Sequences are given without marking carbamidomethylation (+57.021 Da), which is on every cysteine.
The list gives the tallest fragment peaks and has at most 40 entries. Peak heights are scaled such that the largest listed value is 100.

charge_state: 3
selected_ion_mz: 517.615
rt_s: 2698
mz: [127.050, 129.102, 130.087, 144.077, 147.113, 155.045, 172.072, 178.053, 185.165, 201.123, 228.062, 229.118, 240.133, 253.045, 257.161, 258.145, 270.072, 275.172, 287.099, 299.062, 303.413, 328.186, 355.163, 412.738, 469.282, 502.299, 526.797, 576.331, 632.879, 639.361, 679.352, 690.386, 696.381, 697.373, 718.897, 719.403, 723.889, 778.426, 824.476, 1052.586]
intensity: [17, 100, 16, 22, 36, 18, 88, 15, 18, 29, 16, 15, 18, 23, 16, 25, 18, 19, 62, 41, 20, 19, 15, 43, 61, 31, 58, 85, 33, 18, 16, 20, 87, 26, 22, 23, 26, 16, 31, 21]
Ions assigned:
147.113: y1
275.172: y2
502.299: y5
639.361: y6
696.381: y7
824.476: y8
412.738: y8 2+
469.282: y9 2+
1052.586: y10
526.797: y10 2+
576.331: y11 2+
632.879: y12 2+
690.386: y13 2+
718.897: y14 2+
172.072: b2
287.099: b3
129.102: y1-H2O
130.087: y1-NH3
257.161: y2-H2O
258.145: y2-NH3
679.352: y7-NH3
155.045: b2-NH3
270.072: b3-NH3
144.077: a2
201.123: internal-DI-CO
229.118: internal-DI
328.186: internal-DIV
719.403: y14 2+ M+1
Best match: NGDIVDIKGHGAVQK
Probability correct: 0.99
Not ruled out: none in contention
PTMs: none; Calculated mass: 1549.8213 Da; Bonds covered: 12 of 14; Protein match: Large ribosomal subunit protein eL21 (Dvir\GJ15013, B4LQQ0); Protein's organism: Drosophila virilis; Measured neutral mass: 1549.823 Da; Order taken from the database: G11-V13

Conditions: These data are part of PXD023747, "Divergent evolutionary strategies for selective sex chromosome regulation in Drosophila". The sample analysed here came from Drosophila virilis. Conditions of this sample: treatment: FLAG pull-down of MSL2vir-FLAG; extract: anti-FLAG affinity purification, on-bead tryptic digest. Protease for the digest: trypsin. Recorded with HCD fragmentation (instrument: Q Exactive HF).